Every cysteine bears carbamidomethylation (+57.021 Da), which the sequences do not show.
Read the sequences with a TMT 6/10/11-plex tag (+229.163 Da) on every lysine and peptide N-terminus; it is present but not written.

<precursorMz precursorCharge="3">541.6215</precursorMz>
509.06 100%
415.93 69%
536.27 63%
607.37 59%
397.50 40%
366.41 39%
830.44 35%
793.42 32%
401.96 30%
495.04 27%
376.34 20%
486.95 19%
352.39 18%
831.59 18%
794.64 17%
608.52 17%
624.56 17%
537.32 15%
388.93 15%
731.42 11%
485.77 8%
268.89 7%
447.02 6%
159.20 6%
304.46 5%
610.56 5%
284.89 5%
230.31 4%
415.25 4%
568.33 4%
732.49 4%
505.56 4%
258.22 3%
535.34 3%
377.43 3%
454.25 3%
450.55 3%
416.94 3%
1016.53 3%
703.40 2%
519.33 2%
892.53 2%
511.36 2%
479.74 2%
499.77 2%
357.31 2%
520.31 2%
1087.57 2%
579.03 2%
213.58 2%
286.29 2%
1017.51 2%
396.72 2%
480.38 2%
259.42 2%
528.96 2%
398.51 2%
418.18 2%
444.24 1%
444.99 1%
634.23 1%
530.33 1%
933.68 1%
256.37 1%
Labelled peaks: 376.34 -> y1 +K; 536.27 -> y2 +C; 268.89 -> y2^2+; 607.37 -> y3 +A; 793.42 -> y4 +W; 397.50 -> y4^2+; 892.53 -> y5 +V; 447.02 -> y5^2+; 454.25 -> b2 +SH; 511.36 -> b3 +G; 568.33 -> b4 +G; 284.89 -> b4^2+; 731.42 -> b5 +Y; 366.41 -> b5^2+; 830.44 -> b6 +V; 415.93 -> b6^2+; 1016.53 -> b7 +W; 509.06 -> b7^2+; 1087.57 -> b8 +A; 624.56 -> b9^2+ +C; 535.34 -> b8-H2O^2+; 159.20 -> imm. W; 377.43 -> y1 13C; 537.32 -> y2 13C; 608.52 -> y3 13C; 732.49 -> b5 13C; 831.59 -> b6 13C; 1017.51 -> b7 13C
Interpretation: SHGGYVWACK (0.99)
Calculated monoisotopic mass: 1621.8441 Da
Explained intensity: 75%
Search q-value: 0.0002
From protein: Isocitrate dehydrogenase [NADP] (PAPYR_1538, A0ABQ8USP9)
Organism: Paratrimastix pyriformis
Neutral mass: 1621.843 Da

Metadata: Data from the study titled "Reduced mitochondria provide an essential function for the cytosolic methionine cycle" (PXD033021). Species: Paratrimastix pyriformis. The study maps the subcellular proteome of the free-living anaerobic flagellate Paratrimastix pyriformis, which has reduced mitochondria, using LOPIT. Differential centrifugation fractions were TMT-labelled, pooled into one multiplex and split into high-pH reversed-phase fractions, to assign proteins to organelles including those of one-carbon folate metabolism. Recorded for this sample: material: cells; tmt channels: differential centrifugation subcellular fractions (LOPIT). Cleaved with trypsin. Instrument and fragmentation method: Orbitrap Fusion, CID. Fragments were measured at unit resolution, so match them within 0.5 m/z.